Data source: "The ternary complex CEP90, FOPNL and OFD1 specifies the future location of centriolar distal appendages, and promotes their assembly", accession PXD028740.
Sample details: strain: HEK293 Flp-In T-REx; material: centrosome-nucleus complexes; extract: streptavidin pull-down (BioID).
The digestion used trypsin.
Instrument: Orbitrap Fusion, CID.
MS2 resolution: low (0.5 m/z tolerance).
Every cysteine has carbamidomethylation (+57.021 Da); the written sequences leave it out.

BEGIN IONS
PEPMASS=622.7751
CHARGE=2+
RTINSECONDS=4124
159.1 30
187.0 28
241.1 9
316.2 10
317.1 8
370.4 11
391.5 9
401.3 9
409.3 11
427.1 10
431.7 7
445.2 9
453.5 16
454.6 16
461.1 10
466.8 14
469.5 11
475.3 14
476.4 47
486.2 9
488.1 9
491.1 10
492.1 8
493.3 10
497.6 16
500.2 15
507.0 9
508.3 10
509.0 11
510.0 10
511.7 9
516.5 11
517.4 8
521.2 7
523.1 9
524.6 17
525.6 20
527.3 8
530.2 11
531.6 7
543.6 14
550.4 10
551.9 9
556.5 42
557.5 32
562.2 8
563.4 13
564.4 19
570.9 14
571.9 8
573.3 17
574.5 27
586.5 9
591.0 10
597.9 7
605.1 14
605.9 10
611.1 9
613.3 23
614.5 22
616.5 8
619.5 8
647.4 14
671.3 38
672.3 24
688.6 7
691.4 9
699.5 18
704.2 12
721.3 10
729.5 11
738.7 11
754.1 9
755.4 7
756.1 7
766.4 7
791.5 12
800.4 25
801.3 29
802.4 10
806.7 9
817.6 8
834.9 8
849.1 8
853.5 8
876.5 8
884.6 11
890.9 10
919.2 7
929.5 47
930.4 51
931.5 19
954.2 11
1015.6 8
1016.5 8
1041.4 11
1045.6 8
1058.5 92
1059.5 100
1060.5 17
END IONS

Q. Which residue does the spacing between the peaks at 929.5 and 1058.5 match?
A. The two peaks differ by 129.0; this matches glutamate (E), residue mass 129.0.

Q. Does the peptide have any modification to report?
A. The answer is no.

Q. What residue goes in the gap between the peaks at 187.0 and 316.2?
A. They sit 129.2 apart, and that matches glutamate (E) (residue mass 129.0).

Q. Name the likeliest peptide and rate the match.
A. SVEEEDSFFR [0.99]

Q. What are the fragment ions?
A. 159.1 (a2), 187.0 (b2), 316.2 (b3), 445.2 (b4), 556.5 (y4), 671.3 (y5), 800.4 (y6), 929.5 (y7), 1058.5 (y8)

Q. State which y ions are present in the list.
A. y4, y5, y6, y7 and y8.

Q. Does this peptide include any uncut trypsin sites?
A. None were missed.

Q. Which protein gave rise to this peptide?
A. AF4/FMR2 family member 4 (AFF4, Q9UHB7), residues 680 to 689.